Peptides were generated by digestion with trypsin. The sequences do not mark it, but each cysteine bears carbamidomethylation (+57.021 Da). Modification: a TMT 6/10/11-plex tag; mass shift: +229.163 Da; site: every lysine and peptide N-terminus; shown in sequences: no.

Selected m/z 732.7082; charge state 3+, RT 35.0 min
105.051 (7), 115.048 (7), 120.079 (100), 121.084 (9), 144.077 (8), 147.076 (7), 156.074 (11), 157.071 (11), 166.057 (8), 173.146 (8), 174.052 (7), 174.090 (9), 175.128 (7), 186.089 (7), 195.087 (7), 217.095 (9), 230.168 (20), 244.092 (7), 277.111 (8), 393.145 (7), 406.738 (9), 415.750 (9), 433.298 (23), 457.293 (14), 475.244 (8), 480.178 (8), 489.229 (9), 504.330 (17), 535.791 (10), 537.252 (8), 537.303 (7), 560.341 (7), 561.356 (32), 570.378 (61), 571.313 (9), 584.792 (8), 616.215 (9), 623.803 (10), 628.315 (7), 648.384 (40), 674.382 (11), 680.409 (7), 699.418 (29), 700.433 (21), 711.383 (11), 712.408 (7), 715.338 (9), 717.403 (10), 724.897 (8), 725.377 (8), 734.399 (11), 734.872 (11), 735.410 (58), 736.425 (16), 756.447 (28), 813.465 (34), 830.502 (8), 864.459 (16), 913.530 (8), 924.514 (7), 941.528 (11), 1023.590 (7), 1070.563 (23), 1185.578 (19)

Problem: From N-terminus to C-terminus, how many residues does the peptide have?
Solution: The peptide is 17 residues long.

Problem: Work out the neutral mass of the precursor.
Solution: 2195.103 Da, from (m/z − 1.00728) × 3.

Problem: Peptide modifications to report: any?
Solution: None to report.

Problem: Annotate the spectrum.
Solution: y2 +GK = 433.298, y3 +A = 504.330, y4 +G = 561.356, y5 +S = 648.384, y6 +S = 735.410, y7 +E = 864.459, y10++ +EDF = 628.315, b2 +NL = 457.293, b3 +L = 570.378, b4 +E = 699.418, b5 +G = 756.447, b6 +G = 813.465, b7 +Q = 941.528, b8 +E = 1070.563, b9 +D = 1185.578, y6-H2O = 717.403, b7-NH3 = 924.514, a7 = 913.530, int(EGG) = 244.092, F immonium = 120.079, tag ion = 230.168, F immonium isotope = 121.084

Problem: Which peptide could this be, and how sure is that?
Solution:
1) NLLEGGQEDFESSGAGK, 0.99

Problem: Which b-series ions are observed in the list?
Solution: b2, b3, b4, b5, b6, b7, b8 and b9.